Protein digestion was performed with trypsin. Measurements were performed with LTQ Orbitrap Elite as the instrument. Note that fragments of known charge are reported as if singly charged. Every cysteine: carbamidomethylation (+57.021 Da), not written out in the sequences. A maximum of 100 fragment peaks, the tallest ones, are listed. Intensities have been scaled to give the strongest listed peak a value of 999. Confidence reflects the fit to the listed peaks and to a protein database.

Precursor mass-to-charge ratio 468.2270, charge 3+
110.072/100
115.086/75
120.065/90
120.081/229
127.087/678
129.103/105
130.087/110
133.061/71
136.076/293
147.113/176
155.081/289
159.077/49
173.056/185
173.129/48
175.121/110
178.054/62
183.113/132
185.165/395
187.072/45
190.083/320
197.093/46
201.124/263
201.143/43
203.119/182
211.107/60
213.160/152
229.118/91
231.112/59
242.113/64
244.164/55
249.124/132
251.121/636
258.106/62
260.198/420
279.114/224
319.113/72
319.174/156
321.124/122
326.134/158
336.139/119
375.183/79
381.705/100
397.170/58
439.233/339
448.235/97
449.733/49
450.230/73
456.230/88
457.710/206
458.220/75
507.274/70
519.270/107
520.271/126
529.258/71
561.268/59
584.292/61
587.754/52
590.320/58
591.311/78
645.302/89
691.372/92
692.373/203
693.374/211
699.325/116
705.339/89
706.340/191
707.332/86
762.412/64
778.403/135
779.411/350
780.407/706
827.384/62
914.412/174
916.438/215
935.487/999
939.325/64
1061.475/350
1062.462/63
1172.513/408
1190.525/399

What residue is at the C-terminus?
Arginine, written R.

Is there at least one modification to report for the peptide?
No.

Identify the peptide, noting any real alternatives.
IVEFSQDQHGSR
Est. probability: 0.99

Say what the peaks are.
1172.513: y10-H2O | 1190.525: y10 | 185.165: a2 | 1061.475: y9 | 120.081: imm F | 457.710: y8^2+ | 914.412: y8 | 319.174: y3 | 213.160: b2 | 699.325: y6 | 175.121: y1 | 110.072: imm H | 645.302: y11^2+ | 456.230: y4 | 827.384: y7 | 584.292: y5

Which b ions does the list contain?
b2.

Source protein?
Pumilio homolog 2 (PUM2, Q8TB72), residues 731 to 742.